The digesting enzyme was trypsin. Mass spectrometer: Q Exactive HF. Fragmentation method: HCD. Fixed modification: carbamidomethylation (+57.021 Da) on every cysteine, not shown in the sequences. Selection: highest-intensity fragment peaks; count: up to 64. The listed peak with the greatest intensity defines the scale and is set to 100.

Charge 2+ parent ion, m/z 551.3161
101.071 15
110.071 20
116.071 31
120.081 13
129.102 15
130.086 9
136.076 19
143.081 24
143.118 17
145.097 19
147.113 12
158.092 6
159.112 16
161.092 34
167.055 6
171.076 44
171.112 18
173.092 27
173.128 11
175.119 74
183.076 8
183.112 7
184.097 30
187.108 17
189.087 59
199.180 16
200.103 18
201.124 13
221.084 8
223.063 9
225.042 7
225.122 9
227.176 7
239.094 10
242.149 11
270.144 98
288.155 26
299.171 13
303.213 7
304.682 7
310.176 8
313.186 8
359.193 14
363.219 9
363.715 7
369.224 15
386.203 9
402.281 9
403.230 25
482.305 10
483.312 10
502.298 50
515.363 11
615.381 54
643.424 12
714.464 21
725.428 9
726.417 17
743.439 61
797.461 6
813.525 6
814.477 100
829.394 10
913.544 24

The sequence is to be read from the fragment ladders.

The precursor sits at m/z 551.3161 with charge 2+, so the neutral mass is 1100.618 Da.

In the y series, reading runs from the C-terminus and begins at water plus a proton (19.018):
y1 175.119: +156.101 = R
y(n) 403.230: +228.111 = perhaps D + L/I, or E + V, or M + P (order unknown)
y(n) 502.298: +99.068 = V
y(n) 615.381: +113.083 = L/I
y(n) 743.439: +128.058 = Q
y(n) 814.477: +71.038 = A
y(n) 913.544: +99.067 = V
Last y -> MH+ (whole peptide): 188.08 = perhaps G + M, or S + T (order unknown)

Starting from a proton (1.007), the b series reads from the N-terminus:
b2 189.087: +188.080 = perhaps G + M, or S + T (order unknown)
b3 288.155: +99.068 = V
b4 359.193: +71.038 = A

Putting the steps together: <188.080>VAQLV<228.111>R. This is not a full sequence. L = Leu or Ile.

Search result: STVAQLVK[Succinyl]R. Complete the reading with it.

188.080 Da is ST, whose residues add up to 188.080.
228.111 Da is K[Succinyl], whose residues add up to 228.111.
Its calculated mass is 1100.619 Da, and the precursor gives 1100.618.

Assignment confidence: very strong
Marked peaks:
| m/z | ion |
|---|---|
| 175.12 | y1+ |
| 403.23 | y2+ |
| 502.30 | y3+ |
| 615.38 | y4+ |
| 743.44 | y5+ |
| 814.48 | y6+ |
| 913.54 | y7+ |
| 189.09 | b2+ |
| 288.16 | b3+ |
| 359.19 | b4+ |
| 158.09 | y1-NH3+ |
| 386.20 | y2-NH3+ |
| 726.42 | y5-NH3+ |
| 171.08 | b2-H2O+ |
| 270.14 | b3-H2O+ |
| 161.09 | a2+ |
| 143.12 | int(VA-CO) |
| 171.11 | int(VA) |
| 173.13 | int(TV-CO) |
| 183.11 | int(TV-H2O) |
| 200.10 | int(AQ) |
| 201.12 | int(TV) |
| 242.15 | int(QL) |
| 299.17 | int(VAQ) |
| 313.19 | int(AQL) |
| 101.07 | imm Q |